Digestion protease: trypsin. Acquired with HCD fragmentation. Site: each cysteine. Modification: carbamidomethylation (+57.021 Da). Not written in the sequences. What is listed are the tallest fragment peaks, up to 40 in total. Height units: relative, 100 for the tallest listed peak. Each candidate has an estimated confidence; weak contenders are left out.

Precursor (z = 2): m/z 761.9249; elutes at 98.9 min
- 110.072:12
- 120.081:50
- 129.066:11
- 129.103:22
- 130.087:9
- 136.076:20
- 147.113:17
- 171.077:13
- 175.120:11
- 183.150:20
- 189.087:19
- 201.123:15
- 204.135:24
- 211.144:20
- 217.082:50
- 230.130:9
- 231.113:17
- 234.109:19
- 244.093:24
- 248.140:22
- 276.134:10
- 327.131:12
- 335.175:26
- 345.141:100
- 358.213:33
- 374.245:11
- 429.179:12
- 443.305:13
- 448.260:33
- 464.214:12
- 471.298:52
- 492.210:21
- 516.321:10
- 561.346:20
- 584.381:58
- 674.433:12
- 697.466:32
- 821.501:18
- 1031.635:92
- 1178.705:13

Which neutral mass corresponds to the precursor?
Using (m/z − 1.00728) × 2, the mass is 1521.835 Da.

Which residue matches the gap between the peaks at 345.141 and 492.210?
Gap: 147.069 | Match: phenylalanine (F) | Residue mass: 147.068

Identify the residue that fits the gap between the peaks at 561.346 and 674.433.
The spacing of 113.087 matches leucine or isoleucine (L/I), whose residue mass is 113.084.

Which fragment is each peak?
y_1 +K = 147.113, y_2 +G = 204.135, y_3 +M = 335.175, y_4 +I = 448.260, y_5 +I = 561.346, y_6 +L = 674.433, y_7 +F = 821.501, y_9 +PL = 1031.635, y_9^2 = 516.321, y_10 +F = 1178.705, b_2 +TD = 217.082, b_3 +Q = 345.141, b_4 +F = 492.210, y_1-18 = 129.103, y_1-17 = 130.087, b_3-18 = 327.131, a_2 = 189.087, a_4 = 464.214, internal PL-28 = 183.150, internal PL = 211.144, internal DQ = 244.093, internal QF-28 = 248.140, internal QF = 276.134, internal FPL = 358.213, internal LFL = 374.245, internal PLFL = 471.298, internal PLFLI = 584.381, internal PLFLII = 697.466, Imm-F = 120.081

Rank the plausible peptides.
TDQFPLFLIIMGK, fairly high

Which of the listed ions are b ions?
b2, b3 and b4.

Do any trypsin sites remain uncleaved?
No missed cleavages.

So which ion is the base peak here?
At m/z 345.141: b_3, corresponding to the first 3 residues (TDQ), charge 1+.